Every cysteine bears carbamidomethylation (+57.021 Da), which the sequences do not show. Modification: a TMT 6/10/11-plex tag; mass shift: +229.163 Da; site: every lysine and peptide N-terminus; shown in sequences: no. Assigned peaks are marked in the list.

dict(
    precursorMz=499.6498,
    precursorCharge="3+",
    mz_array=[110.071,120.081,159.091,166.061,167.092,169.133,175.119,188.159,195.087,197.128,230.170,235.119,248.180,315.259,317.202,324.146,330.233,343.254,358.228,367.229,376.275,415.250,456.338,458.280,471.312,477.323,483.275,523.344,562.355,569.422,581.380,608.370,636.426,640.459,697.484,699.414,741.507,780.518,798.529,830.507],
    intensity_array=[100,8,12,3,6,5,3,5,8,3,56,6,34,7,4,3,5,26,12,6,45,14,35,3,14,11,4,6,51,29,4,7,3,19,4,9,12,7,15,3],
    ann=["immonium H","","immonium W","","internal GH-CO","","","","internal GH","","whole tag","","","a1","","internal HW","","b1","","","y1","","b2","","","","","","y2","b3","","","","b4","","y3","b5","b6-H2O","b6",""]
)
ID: LLLATGHWK (prob. 99%)
Modifications: only the fixed ones | Calculated mass: 1495.9281 Da | Precursor mass error: -0.3 ppm | Matched intensity: 72% | Cleavages seen: 8 of 8 | Protein: Tubulin--tyrosine ligase (TTL, Q8NG68) | Taxon: Homo sapiens | Measured neutral mass: 1495.928 Da

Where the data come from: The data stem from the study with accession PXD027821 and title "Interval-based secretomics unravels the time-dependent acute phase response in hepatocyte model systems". Sample organism: Homo sapiens. Conditions of this sample: material: secretome (cell culture supernatant). The digest was prepared with trypsin. MS used: Q Exactive.